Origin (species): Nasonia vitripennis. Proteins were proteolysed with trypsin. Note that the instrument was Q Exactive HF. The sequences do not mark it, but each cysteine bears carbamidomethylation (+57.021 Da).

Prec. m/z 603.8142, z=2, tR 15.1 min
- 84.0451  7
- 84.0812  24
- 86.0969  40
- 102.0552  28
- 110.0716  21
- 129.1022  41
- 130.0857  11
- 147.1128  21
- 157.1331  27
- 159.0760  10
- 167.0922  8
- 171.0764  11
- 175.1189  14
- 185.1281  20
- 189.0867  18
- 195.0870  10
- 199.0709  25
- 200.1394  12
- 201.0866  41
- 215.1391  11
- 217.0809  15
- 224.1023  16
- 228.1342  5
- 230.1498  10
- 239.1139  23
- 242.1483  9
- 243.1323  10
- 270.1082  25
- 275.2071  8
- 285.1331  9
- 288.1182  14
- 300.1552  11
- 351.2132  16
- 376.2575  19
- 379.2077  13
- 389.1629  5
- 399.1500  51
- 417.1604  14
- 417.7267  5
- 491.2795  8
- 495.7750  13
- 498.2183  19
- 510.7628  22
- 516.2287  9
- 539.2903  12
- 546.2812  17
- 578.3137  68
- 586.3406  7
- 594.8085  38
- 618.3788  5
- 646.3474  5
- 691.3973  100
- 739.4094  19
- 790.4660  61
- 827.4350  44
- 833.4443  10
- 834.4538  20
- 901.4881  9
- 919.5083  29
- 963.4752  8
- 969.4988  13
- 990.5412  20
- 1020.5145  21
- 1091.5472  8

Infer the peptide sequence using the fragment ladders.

A precursor at m/z 603.8142 with charge 2+ means a neutral mass of 1205.614 Da.

For the y series, read from the C-terminus and start from water plus a proton (19.018):
y1 147.1128: +128.0950 = K
y2 275.2071: +128.0943 = K
y3 376.2575: +101.0504 = T
y4 491.2795: +115.0220 = D
y5 578.3137: +87.0342 = S
y6 691.3973: +113.0836 = L/I
y7 790.4660: +99.0687 = V
y8 919.5083: +129.0423 = E
y9 990.5412: +71.0329 = A
Delta (MH+ - last y): 216.08 = perhaps D + T, or E + S (order unknown)

b-ion ladder, read starting at the N-terminus, from a single proton (1.007):
b2 217.0809: +216.0736 = perhaps D + T, or E + S (order unknown)
b3 288.1182: +71.0373 = A
b4 417.1604: +129.0422 = E
b5 516.2287: +99.0683 = V

Reading, N- to C-terminus: {216.0736}AEVLSDTKK (unresolved stretches are given as masses). Mass does not tell L from I, so L stands for either.

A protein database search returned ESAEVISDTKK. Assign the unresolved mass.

- ES: calculated 216.075, observed 216.0736
Peptide mass: 1205.614 Da (calculated).

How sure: very high, 99%
Ions assigned: 691.3973 (y6) | 578.3137 (y5) | 790.4660 (y7) | 399.1500 (b4-H2O) | 201.0866 (int. AE) | 129.1022 (y1-H2O) | 86.0969 (immonium L/I) | 594.8085 (prec-H2O^2) | 919.5083 (y8) | 102.0552 (a1) | 270.1082 (b3-H2O) | 199.0709 (b2-H2O) | 84.0812 (immonium K-NH3) | 147.1128 (y1) | 990.5412 (y9) | 498.2183 (b5-H2O) | 376.2575 (y3) | 189.0867 (a2) | 217.0809 (b2) | 417.1604 (b4) | 288.1182 (b3) | 495.7750 (y9^2) | 539.2903 (y10^2) | 300.1552 (int. AEV) | 130.0857 (y1-NH3) | 230.1498 (int. TK) | 159.0760 (int. SA) | 901.4881 (y8-H2O) | 516.2287 (b5) | 491.2795 (y4) | 275.2071 (y2) | 84.0451 (immonium E-H2O) | 389.1629 (a4)